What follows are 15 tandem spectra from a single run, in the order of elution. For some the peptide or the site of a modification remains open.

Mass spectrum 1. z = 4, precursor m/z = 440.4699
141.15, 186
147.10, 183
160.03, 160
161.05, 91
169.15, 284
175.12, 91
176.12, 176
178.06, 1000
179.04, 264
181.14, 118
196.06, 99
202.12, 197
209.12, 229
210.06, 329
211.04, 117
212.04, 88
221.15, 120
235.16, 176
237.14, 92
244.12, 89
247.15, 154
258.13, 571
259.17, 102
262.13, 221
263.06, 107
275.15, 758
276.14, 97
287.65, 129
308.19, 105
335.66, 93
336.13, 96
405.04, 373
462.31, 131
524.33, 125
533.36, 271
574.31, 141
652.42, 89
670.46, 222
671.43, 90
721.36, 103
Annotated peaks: 147.10 is y1, 247.15 is a2, 262.13 is y2, 275.15 is b2, 287.65 is b5^2, 462.31 is y4, 533.36 is y5, 574.31 is b5, 652.42 is y6-18, 670.46 is y6, 671.43 is y6 13C, 721.36 is b6
Candidate: HHPSDFTPAVHASLDK
Confidence in the match: near certain, 99%
Other candidates: none found
Formula: C78H115N23O24 | Matched intensity: 31% | Precursor neutral mass: 1757.850 Da | Cleavage: one end was not made by the enzyme

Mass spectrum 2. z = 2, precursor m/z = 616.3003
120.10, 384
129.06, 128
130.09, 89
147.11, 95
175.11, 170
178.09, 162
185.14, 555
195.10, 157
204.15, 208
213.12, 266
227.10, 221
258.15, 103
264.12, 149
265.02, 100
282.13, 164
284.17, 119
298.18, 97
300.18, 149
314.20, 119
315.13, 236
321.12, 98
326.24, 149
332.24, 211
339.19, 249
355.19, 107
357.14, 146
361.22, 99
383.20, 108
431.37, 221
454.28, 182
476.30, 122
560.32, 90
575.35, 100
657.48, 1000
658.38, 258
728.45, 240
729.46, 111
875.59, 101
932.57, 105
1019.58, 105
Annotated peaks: no assignments
Candidate: none found
Precursor neutral mass: 1230.586 Da

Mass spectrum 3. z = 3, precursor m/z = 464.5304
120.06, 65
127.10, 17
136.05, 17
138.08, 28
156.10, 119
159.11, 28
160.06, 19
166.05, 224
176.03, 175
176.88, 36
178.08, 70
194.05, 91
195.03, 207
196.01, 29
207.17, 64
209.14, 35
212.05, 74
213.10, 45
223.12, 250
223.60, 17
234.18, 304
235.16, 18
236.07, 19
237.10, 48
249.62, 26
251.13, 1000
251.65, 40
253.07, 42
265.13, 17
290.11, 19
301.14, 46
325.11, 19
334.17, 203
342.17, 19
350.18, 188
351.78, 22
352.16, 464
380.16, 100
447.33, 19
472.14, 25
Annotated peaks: 120.06 is immonium F, 138.08 is y1-18, 156.10 is y1, 159.11 is immonium W, 301.14 is b2, 472.14 is b4
Candidate: YHGNAGDSFTWH
Confidence in the match: likely, 65%
Other candidates: none found
Precursor neutral mass: 1390.569 Da

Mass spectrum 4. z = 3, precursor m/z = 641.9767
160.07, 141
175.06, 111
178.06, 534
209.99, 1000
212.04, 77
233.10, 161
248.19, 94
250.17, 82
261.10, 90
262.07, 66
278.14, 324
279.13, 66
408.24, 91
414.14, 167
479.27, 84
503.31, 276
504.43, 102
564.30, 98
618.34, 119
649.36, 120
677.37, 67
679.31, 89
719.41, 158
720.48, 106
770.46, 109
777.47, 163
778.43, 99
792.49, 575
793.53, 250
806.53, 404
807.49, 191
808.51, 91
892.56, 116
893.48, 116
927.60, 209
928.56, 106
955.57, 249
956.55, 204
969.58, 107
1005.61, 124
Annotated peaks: 175.06 is y1, 503.31 is y4, 504.43 is y4 13C, 564.30 is b5, 618.34 is y5, 677.37 is b6, 719.41 is y6, 792.49 is b7, 793.53 is b7 13C, 806.53 is y7, 807.49 is y7 13C, 955.57 is b8, 969.58 is y8
Candidate: LGAH[+57.0215]QLDYYSTDTQVR
Confidence in the match: toss-up, 45%
Other candidates: [+57.0215]-LGAHQLDYYSTDTQVR (long shot, 25%)
Precursor neutral mass: 1922.908 Da

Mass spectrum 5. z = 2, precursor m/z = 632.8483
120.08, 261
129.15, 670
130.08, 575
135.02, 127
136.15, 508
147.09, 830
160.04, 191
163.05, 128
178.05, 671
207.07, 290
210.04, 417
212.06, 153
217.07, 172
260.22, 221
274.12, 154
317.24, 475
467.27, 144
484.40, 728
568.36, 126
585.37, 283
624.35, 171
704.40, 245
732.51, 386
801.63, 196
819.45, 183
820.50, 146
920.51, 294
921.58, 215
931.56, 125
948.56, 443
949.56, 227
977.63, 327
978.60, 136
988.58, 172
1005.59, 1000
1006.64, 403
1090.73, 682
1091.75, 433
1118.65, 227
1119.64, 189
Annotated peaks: no assignments
Candidate: no peptide assigned
Precursor neutral mass: 1263.682 Da

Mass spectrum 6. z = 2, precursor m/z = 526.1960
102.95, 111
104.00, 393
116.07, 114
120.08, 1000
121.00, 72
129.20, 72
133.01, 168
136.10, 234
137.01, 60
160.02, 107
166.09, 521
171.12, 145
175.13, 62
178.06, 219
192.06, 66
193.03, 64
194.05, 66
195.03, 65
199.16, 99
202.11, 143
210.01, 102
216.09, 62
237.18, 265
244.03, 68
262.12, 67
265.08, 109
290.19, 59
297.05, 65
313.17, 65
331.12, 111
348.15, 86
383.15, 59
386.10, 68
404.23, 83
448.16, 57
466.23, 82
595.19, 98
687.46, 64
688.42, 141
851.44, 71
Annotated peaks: 104.00 is immonium M, 120.08 is immonium F, 136.10 is immonium Y, 166.09 is y1, 237.18 is a2, 265.08 is b2, 297.05 is y2, 448.16 is b4-18, 466.23 is b4, 595.19 is b5
Candidate: TYSNEC[+57.0215]MF
Confidence in the match: near certain, 99%
Other candidates: none found
Formula: C44H62N10O16S2 | Matched intensity: 51% | Precursor neutral mass: 1050.377 Da | Cleavage: one end was not made by the enzyme

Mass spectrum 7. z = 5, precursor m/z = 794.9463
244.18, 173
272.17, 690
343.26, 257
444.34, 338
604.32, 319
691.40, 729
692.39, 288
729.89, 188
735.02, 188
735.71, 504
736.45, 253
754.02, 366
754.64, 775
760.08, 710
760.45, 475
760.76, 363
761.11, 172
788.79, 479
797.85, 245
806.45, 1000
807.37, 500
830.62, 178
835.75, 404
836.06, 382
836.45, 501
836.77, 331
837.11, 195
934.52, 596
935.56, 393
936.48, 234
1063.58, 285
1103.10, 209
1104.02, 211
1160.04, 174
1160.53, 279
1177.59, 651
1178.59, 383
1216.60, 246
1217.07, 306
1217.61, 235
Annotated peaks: 272.17 is y2, 343.26 is y3, 444.34 is y4, 604.32 is y5, 691.40 is y6, 692.39 is y6 13C, 806.45 is y7, 807.37 is y7 13C, 934.52 is y8, 935.56 is y8 13C, 1063.58 is y9, 1104.02 is b17-18^2, 1160.53 is y10-17, 1177.59 is y10, 1178.59 is y10 13C, 1216.60 is a9
Candidate: [+57.0215]-MVQEQC[+57.0215]C[+57.0215]HNQLEELHC[+57.0215]ATGINLANEQDSC[+57.0215]TAPR
Confidence in the match: long shot, 10%
Other candidates: MVQEQC[+57.0215]C[+57.0215]H[+57.0215]NQLEELHC[+57.0215]ATGINLANEQDSC[+57.0215]TAPR (long shot, 10%); MVQEQC[+57.0215]C[+57.0215]HNQLEELH[+57.0215]C[+57.0215]ATGINLANEQDSC[+57.0215]TAPR (long shot, 5%)
Precursor neutral mass: 3969.695 Da

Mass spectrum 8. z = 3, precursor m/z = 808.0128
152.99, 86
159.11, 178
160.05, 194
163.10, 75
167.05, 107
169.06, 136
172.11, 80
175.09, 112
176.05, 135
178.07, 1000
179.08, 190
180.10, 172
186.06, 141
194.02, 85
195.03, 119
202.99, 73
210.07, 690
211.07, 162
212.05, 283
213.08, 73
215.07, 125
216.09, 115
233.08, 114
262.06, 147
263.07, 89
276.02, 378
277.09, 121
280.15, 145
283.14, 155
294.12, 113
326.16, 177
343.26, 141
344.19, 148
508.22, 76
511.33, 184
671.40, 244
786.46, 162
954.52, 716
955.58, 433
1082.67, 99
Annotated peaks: 159.11 is b1, 172.11 is y3^2, 175.09 is y1, 326.16 is b3-18 or y3-17, 343.26 is y3, 344.19 is b3, 511.33 is y5, 671.40 is y6, 786.46 is y7, 954.52 is y9, 955.58 is y9 13C, 1082.67 is y10
Candidate: [+43.0058]-DGQVTC[+57.0215]FVETC[+57.0215]QPADC[+57.0215]PAPAR
Confidence in the match: likely, 80%
Other candidates: none found
Precursor neutral mass: 2421.017 Da

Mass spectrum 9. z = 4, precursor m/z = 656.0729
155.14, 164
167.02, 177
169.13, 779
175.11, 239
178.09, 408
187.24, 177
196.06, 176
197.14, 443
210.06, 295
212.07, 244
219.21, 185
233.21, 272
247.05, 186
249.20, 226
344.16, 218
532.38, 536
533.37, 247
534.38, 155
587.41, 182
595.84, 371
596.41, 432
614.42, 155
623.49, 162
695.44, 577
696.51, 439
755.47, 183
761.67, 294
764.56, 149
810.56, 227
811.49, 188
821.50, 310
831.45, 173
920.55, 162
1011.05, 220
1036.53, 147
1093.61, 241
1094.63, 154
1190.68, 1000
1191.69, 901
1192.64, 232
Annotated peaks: no assignments
Candidate: none found
Precursor neutral mass: 2620.262 Da

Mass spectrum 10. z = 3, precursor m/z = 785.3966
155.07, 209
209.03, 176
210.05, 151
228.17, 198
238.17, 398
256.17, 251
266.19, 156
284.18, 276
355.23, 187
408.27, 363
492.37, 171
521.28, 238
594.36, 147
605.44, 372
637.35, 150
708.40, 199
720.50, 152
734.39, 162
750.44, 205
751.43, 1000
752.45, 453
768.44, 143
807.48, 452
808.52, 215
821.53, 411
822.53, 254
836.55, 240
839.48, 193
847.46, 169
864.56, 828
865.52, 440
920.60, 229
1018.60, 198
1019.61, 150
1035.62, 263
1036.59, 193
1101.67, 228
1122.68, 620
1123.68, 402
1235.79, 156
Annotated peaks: 266.19 is y2-18, 284.18 is y2, 355.23 is y3, 408.27 is b4, 492.37 is y4, 521.28 is b5, 605.44 is y5, 720.50 is y6, 751.43 is b7, 752.45 is b7 13C, 807.48 is y7, 808.52 is y7 13C, 836.55 is a8, 864.56 is b8, 865.52 is b8 13C, 920.60 is y8, 1018.60 is b10, 1019.61 is b10 13C, 1035.62 is y9, 1036.59 is y9 13C, 1101.67 is b11-18, 1122.68 is y10, 1123.68 is y10 13C, 1235.79 is y11
Candidate: [+43.0058]-AVGHLDDLPGTLSDLSDLHAHK
Confidence in the match: likely, 75%
Other candidates: none found
Precursor neutral mass: 2353.168 Da

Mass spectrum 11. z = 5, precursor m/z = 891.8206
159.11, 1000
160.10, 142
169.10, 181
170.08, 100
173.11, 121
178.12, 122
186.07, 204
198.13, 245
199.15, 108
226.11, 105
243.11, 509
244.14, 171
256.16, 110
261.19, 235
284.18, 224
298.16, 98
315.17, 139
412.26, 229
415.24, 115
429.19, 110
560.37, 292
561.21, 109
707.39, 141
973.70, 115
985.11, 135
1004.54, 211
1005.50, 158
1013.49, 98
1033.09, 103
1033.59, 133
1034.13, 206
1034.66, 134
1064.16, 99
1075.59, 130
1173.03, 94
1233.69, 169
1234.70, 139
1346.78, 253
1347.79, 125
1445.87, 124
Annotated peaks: 159.11 is immonium W, 226.11 is b2-17, 243.11 is b2, 261.19 is y2, 412.26 is b3-17, 429.19 is b3, 560.37 is y5, 561.21 is y5 13C, 707.39 is y6, 1004.54 is y8, 1005.50 is y8 13C, 1075.59 is y9, 1173.03 is y32^3, 1233.69 is y11, 1234.70 is y11 13C, 1346.78 is y12, 1347.79 is y12 13C, 1445.87 is y13
Candidate: [+57.0215]-GQWPWQVSINHHGTHVC[+57.0215]GGSLVSNQWVLSAAHC[+57.0215]FPSDNK
Confidence in the match: long shot, 30%
Other candidates: none found
Precursor neutral mass: 4454.067 Da

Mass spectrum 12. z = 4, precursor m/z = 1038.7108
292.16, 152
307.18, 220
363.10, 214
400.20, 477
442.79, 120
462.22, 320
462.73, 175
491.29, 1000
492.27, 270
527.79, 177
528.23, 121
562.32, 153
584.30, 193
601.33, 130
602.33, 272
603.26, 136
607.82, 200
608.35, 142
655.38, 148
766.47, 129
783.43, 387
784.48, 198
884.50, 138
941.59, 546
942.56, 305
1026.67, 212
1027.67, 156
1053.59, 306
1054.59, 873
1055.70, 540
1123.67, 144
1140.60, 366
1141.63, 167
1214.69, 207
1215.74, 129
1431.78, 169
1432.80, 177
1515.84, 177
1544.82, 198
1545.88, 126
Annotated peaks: 307.18 is y2, 400.20 is b3, 442.79 is b8^2, 491.29 is y4, 492.27 is y4 13C, 528.23 is b10^2, 584.30 is b5, 601.33 is y5-18, 602.33 is y5-17, 603.26 is y5-17 13C, 607.82 is b11^2, 655.38 is b6, 766.47 is y6, 783.43 is b7, 784.48 is b7 13C, 884.50 is b8, 941.59 is b9, 942.56 is b9 13C, 1026.67 is a10, 1053.59 is y9, 1054.59 is b10, 1055.70 is b10 13C, 1123.67 is y10-17, 1140.60 is y10, 1141.63 is y10 13C, 1214.69 is b11, 1215.74 is b11 13C, 1431.78 is y12, 1432.80 is y12 13C, 1515.84 is b14, 1544.82 is y13, 1545.88 is y13 13C
Candidate: [+57.0215]-RADPSAQTGIC[+57.0215]MAVEGDNC[+57.0215]VFDGVIYQSGETFQPSC[+57.0215]K
Confidence in the match: long shot, 35%
Other candidates: none found
Precursor neutral mass: 4150.814 Da

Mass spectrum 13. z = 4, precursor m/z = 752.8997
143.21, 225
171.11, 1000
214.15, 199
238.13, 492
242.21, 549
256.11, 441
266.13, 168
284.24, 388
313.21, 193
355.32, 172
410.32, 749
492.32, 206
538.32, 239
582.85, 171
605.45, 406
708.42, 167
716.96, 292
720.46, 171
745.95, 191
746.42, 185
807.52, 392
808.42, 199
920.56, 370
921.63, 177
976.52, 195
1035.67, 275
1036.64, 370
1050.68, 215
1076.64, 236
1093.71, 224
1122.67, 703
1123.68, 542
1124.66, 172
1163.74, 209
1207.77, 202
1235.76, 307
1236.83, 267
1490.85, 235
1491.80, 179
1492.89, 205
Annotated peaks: no assignments
Candidate: not identified
Precursor neutral mass: 3007.570 Da

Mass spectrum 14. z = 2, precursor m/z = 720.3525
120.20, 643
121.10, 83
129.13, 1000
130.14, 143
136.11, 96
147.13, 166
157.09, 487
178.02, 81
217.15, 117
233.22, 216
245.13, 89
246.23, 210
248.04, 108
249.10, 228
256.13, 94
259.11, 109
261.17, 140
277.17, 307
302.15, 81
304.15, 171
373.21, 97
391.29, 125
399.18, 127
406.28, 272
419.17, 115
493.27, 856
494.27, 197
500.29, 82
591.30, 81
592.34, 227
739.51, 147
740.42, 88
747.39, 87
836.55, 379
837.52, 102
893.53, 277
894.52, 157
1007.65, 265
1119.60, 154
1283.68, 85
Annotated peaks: 120.20 is immonium F, 129.13 is a1, 147.13 is y1, 157.09 is b1, 246.23 is y2, 304.15 is b2, 406.28 is y3, 493.27 is y4, 494.27 is y4 13C, 592.34 is y5, 739.51 is y6, 740.42 is y6 13C, 836.55 is y7, 837.52 is y7 13C, 893.53 is y8, 894.52 is y8 13C, 1007.65 is y9, 1119.60 is y10-17, 1283.68 is y11
Candidate: [+43.0058]-IFENGPFVSC[+57.0215]VK
Confidence in the match: very likely, 90%
Other candidates: none found
Formula: C65H98N16O19S | Matched intensity: 69% | Precursor neutral mass: 1438.690 Da

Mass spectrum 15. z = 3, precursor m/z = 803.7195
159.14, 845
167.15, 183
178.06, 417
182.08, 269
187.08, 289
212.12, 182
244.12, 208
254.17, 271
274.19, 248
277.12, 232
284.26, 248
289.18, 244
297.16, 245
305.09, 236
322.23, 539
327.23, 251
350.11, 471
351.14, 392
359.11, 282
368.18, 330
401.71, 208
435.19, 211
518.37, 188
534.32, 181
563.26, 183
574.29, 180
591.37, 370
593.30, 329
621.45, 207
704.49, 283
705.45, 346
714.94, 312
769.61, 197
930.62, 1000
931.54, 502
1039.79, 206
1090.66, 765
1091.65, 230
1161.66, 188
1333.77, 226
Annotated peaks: 159.14 is immonium W, 182.08 is y1, 322.23 is a2, 350.11 is b2, 401.71 is y7^2, 435.19 is y4, 534.32 is b4, 574.29 is y5-17 or b5-17, 591.37 is y5 or b5, 704.49 is b6, 705.45 is y6, 930.62 is y9, 931.54 is y9 13C, 1090.66 is y10, 1091.65 is y10 13C, 1161.66 is y11, 1333.77 is y13
Candidate: WYLAGIVSWGDAC[+57.0215]GAPNRPGVY
Confidence in the match: near certain, 99%
Other candidates: none found
Formula: C111H157N29O30S | Matched intensity: 54% | Precursor neutral mass: 2408.137 Da | Cleavage: one end was not made by the enzyme

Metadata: Digested with trypsin. Fragmented by HCD. Fragment tolerance: 0.5 m/z.